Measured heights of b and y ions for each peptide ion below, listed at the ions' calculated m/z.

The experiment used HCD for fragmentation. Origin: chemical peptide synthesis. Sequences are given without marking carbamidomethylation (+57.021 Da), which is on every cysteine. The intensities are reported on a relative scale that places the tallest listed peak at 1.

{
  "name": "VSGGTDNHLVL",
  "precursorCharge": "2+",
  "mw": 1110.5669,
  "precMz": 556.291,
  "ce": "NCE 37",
  "mz": [132.102,187.108,231.170,244.129,301.151,384.667,441.209,481.313,517.225,595.356,631.268,710.383,768.327,811.431,868.452,881.411,925.474,980.480,1012.506],
  "intensity": [0.48,1.00,0.20,0.02,0.03,0.10,0.02,0.23,0.02,0.12,0.04,0.07,0.27,0.06,0.12,0.80,0.35,0.02,0.52],
  "label": ["y1","b2","y2","b3","b4","b8 2+","b9 2+","y4","b6","y5","b7","y6","b8","y7","y8","b9","y9","b10","y10"]
}

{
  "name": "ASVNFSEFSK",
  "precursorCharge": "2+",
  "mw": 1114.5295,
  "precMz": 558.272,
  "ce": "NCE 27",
  "mz": [147.113,159.076,234.145,258.145,372.188,381.213,429.703,479.237,510.256,519.256,522.753,597.288,744.356,858.399,957.468,1044.500],
  "intensity": [0.03,0.16,0.08,0.03,0.06,0.09,0.03,0.11,0.07,0.04,0.03,0.39,0.49,1.00,0.29,0.06],
  "label": ["y1","b2","y2","b3","b4","y3","y7 2+","y8 2+","y4","b5","y9 2+","y5","y6","y7","y8","y9"]
}

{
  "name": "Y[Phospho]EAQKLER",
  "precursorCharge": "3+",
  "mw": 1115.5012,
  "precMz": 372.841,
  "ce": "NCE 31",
  "mz": [175.119,273.174,304.162,337.203,372.722,373.080,417.246,437.243,444.117,545.341,673.399],
  "intensity": [0.53,0.12,0.49,0.03,0.30,0.20,1.00,0.09,0.02,0.97,0.09],
  "label": ["y1","y4 2+","y2","y5 2+","y6 2+","b2","y3","y7 2+","b3","y4","y5"]
}

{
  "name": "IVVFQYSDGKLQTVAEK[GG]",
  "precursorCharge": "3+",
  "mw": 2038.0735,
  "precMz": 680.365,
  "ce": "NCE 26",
  "mz": [213.160,261.156,312.228,390.198,459.297,461.235,515.798,544.309,560.304,587.355,601.822,645.338,661.352,689.872,726.870,750.419,789.410,790.899,864.434,902.494,913.968,963.502,1030.589,1087.611,1137.594,1202.638,1289.670,1452.733],
  "intensity": [0.94,0.49,0.28,0.22,0.05,0.47,0.01,0.04,0.08,0.05,0.02,0.11,0.17,0.02,0.28,0.03,0.05,0.23,0.58,0.07,1.00,0.15,0.02,0.06,0.01,0.04,0.09,0.08],
  "label": ["b2","y1","b3","y2","b4","y3","y8 2+","y9 2+","y4","b5","y10 2+","y11 2+","y5","b12 2+","y12 2+","b6","y6","y13 2+","y14 2+","y7","y15 2+","y16 2+","y8","y9","b10","y10","y11","y12"]
}

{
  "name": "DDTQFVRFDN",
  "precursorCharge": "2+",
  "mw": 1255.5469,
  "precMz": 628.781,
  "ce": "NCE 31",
  "mz": [133.061,231.061,248.088,332.109,395.156,460.167,505.241,551.257,607.236,650.326,797.394,862.405,925.453,1009.474,1026.500,1124.501],
  "intensity": [0.19,0.42,0.07,0.11,0.05,0.09,0.06,0.53,0.10,0.49,1.00,0.12,0.29,0.09,0.08,0.14],
  "label": ["y1","b2","y2","b3","y3","b4","b8 2+","y4","b5","y5","y6","b7","y7","b8","y8","b9"]
}

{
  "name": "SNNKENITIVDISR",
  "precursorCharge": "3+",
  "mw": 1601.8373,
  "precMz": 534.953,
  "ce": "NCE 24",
  "mz": [175.119,202.082,262.151,295.169,344.156,351.711,375.235,400.698,402.235,444.220,451.222,490.262,507.764,557.299,573.263,589.330,687.306,701.388,702.414,800.390,803.462,901.437,1014.521],
  "intensity": [0.02,0.05,0.04,0.09,0.06,0.08,0.17,0.10,0.07,0.02,0.31,0.59,0.05,0.02,0.02,1.00,0.27,0.06,0.51,0.18,0.30,0.13,0.06],
  "label": ["y1","b2","y2","y5 2+","b6 2+","y6 2+","y3","b7 2+","y7 2+","b4","b8 2+","y4","b9 2+","b10 2+","b5","y5","b6","y12 2+","y6","b7","y7","b8","b9"]
}

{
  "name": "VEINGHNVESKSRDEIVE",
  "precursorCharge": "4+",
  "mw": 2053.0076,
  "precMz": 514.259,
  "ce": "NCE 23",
  "mz": [148.060,229.118,247.129,522.594,531.775,565.608,571.611,603.303,604.307,609.306,636.325,652.320,702.852,783.387,799.892,847.908,856.914,904.450],
  "intensity": [0.39,0.35,0.11,0.02,0.04,0.07,0.13,0.41,0.04,1.00,0.26,0.46,0.04,0.04,0.02,0.02,0.02,0.11],
  "label": ["y1","b2","y2","b14 3+","y9 2+","b15 3+","y15 3+","b16 3+","b11 2+","y16 3+","b17 3+","y17 3+","y12 2+","b14 2+","y14 2+","b15 2+","y15 2+","b16 2+"]
}

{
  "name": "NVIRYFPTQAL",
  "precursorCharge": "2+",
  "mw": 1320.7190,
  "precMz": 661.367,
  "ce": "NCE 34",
  "mz": [132.102,203.139,214.119,323.687,327.203,331.198,397.221,432.245,445.748,483.304,496.272,529.298,560.301,595.819,646.367,676.366,793.436,890.488,991.536,995.531,1108.615,1119.595,1190.632],
  "intensity": [0.24,0.26,0.26,0.02,0.03,0.06,0.08,0.03,0.05,0.17,0.04,0.15,0.01,0.05,0.20,0.02,1.00,0.02,0.28,0.07,0.16,0.23,0.05],
  "label": ["y1","y2","b2","b5 2+","b3","y3","b6 2+","y4","b7 2+","b4","b8 2+","y5","b9 2+","b10 2+","b5","y6","b6","b7","b8","y8","y9","b9","b10"]
}

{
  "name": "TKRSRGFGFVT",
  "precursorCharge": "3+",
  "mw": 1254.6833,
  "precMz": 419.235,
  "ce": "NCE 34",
  "mz": [120.066,219.134,230.150,315.196,343.706,417.241,445.751,473.283,519.286,568.820,577.825,890.495,1037.564],
  "intensity": [1.00,0.04,0.01,0.04,0.02,0.02,0.62,0.01,0.89,0.08,0.02,0.02,0.03],
  "label": ["y1","y2","b2","b5 2+","b6 2+","b7 2+","b8 2+","b4","b9 2+","b10 2+","y10 2+","b8","b9"]
}